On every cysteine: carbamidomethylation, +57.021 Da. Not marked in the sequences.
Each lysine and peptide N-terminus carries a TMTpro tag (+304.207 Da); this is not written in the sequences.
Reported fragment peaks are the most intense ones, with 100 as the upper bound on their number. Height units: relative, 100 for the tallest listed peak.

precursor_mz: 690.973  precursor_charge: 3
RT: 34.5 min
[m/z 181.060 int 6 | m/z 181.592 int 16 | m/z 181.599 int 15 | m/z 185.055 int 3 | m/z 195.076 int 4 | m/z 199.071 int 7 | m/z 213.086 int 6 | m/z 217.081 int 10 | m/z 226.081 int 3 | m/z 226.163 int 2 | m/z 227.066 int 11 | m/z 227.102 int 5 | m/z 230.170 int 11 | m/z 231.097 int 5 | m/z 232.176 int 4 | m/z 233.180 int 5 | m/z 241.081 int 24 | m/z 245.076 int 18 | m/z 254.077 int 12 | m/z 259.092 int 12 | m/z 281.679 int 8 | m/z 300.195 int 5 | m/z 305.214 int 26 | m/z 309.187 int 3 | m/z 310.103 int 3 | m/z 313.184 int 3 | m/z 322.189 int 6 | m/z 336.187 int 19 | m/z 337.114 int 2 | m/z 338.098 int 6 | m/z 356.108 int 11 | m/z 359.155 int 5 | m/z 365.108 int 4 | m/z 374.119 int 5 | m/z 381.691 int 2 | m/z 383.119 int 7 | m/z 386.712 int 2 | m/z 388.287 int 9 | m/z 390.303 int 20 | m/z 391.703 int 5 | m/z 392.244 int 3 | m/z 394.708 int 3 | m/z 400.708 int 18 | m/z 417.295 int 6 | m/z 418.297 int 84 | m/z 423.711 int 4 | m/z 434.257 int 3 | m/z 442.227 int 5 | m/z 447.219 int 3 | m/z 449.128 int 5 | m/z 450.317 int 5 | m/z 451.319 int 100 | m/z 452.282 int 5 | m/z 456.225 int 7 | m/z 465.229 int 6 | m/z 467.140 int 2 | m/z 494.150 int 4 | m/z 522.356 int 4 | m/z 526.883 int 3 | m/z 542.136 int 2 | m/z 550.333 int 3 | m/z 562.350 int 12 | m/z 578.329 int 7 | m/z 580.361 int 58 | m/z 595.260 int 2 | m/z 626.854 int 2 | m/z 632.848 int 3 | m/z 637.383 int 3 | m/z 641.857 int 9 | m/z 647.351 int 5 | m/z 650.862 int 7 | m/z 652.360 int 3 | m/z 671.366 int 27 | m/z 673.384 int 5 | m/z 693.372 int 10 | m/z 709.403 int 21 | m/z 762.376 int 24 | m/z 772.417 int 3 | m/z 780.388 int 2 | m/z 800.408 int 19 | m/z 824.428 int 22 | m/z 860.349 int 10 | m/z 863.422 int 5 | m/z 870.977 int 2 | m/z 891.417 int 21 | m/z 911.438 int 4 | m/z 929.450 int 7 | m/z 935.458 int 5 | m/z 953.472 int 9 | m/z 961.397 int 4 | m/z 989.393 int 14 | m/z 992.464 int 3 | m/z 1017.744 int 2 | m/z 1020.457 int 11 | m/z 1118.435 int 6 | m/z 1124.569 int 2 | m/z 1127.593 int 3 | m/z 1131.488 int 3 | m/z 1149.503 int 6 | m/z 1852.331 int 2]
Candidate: ICS(+79.97)DEEEDEEK
Posterior probability: 99%
Mods: phosphorylation on S3
Cleavages seen: 9 of 10
Source protein: Ubinuclein-1 (Ubn1, Q4G0F8)
Order not shown by the fragments: S3-D4
Fragment annotation:
217.081 int. DE-CO
226.163 y1++
227.066 int. DE-H2O
231.097 int. EE-CO
241.081 int. EE-H2O
245.076 int. DE
259.092 int. EE
281.679 y2-H2O++
305.214 intact tag
356.108 int. DEE-H2O
374.119 int. DEE
390.303 a1
418.297 b1
451.319 y1
550.333 a2
562.350 y2-H2O
578.329 b2
580.361 y2
647.351 b3-H3PO4
709.403 y3
762.376 b4-H3PO4
824.428 y4
860.349 b4
891.417 b5-H3PO4
935.458 y5-H2O
953.472 y5
961.397 a5
989.393 b5
1020.457 b6-H3PO4
1118.435 b6
1149.503 b7-H3PO4

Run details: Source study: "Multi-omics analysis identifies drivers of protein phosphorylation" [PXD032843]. Sample: Mus musculus. Recorded for this sample: strain: Collaborative Cross strains (mixed in multiplex); material: heart; treatment: fasted 6 hours; extract: Fe-NTA phosphopeptide enrichment; multiplexed samples: male and female mice of 58 Collaborative Cross strains plus pooled reference. Proteins were proteolysed with trypsin. Fragmentation mode: HCD.